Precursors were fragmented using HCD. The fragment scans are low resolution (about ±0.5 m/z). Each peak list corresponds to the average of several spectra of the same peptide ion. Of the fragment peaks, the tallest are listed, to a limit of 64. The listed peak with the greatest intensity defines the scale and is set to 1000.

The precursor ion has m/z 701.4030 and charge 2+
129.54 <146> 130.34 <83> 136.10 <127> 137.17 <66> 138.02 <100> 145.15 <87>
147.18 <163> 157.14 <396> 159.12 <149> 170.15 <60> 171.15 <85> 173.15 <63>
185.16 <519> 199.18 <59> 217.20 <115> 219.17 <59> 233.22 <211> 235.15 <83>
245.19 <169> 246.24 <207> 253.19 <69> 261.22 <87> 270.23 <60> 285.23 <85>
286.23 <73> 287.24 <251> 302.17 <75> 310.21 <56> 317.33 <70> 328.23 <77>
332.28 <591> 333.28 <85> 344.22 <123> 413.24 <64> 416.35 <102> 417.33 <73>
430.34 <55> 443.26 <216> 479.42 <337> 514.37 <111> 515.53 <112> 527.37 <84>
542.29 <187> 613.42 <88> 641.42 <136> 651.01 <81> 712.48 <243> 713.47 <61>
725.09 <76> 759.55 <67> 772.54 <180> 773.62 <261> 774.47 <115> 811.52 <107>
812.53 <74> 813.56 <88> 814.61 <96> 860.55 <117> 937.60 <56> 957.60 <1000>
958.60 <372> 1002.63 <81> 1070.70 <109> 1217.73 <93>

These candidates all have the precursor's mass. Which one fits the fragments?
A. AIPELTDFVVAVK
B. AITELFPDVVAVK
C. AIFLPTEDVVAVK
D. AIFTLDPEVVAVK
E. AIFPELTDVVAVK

Option C, AIFLPTEDVVAVK. Matched b and y ion counts: 7 for A, 9 for B, 16 for C, 9 for D and 10 for E.

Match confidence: 99%
Fragment assignments: 147.18 -> y1, 157.14 -> a2, 185.16 -> b2, 246.24 -> y2, 317.33 -> y3, 332.28 -> b3, 416.35 -> y4, 479.42 -> y9^2+, 514.37 -> a5, 515.53 -> y5, 542.29 -> b5, 613.42 -> y6-NH3, 759.55 -> y7, 772.54 -> b7, 860.55 -> y8, 957.60 -> y9, 958.60 -> y9 isotope, 1070.70 -> y10, 1217.73 -> y11